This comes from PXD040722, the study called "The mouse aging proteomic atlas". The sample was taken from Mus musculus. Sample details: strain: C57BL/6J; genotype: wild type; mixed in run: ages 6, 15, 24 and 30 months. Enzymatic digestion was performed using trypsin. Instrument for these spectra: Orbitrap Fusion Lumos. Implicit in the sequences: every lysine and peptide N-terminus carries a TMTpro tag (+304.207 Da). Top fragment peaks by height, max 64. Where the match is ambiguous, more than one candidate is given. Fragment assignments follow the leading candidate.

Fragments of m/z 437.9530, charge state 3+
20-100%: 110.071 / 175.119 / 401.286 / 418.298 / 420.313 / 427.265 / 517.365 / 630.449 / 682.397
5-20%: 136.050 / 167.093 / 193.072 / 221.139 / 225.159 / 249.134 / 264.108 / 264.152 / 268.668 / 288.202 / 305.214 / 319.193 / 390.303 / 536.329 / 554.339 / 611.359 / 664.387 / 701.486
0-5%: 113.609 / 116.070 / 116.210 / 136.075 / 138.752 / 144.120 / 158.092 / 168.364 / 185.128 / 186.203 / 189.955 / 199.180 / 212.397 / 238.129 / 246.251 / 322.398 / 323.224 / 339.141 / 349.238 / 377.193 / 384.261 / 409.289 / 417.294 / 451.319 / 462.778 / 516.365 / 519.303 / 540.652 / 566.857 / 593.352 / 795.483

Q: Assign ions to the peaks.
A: y1 175.119, y2 288.202, y3 401.286, y4 554.339, y5 611.359, y6 682.397, y7 795.483, b1 418.298, b2 517.365, b3 630.449, b4 701.486, y1-NH3 158.092, y3-NH3 384.261, y4-H2O 536.329, a1 390.303, int(IA) 185.128, imm. H 110.071, cleaved tag 305.214

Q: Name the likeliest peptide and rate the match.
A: LVIAGH[+15.9949]LLR 90%